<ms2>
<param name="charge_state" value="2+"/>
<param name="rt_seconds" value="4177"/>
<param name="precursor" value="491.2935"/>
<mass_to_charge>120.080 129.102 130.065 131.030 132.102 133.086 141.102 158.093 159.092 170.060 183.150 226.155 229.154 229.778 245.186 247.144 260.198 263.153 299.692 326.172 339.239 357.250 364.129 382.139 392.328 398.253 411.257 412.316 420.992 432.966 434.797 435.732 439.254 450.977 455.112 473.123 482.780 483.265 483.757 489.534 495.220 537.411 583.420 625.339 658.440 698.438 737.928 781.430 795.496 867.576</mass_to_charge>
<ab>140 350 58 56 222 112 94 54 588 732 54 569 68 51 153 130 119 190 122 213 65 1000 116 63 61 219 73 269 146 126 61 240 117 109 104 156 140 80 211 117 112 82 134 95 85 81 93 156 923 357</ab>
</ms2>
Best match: WPDLLPKL 99%
PTMs: none
Precursor mass error: +3.0 ppm
Bonds covered: 6 of 7
Protein's organism: Homo sapiens
Peak assignments: 132.102: y1; 159.092: Imm-W; 260.198: y2; 326.172: int. PDL; 339.239: y3-H2O; 357.250: y3; 398.253: y7^2+; 439.254: int. PDLL; 482.780: precursor-NH3^2+; 583.420: y5; 625.339: b5; 698.438: y6; 795.496: y7

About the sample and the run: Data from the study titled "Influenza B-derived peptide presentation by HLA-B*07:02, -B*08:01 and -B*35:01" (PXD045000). This sample is of Homo sapiens origin. Experimental condition: strain: C1R.B*07:02; material: B-lymphoblastoid cells; genotype: transfected with HLA-B*07:02; treatment: uninfected; extract: HLA class I peptides immunopurified with W6/32 antibody; fraction: pool 8. The spectra come from peptides that were not subjected to protease digestion. Acquisition instrument: Q Exactive.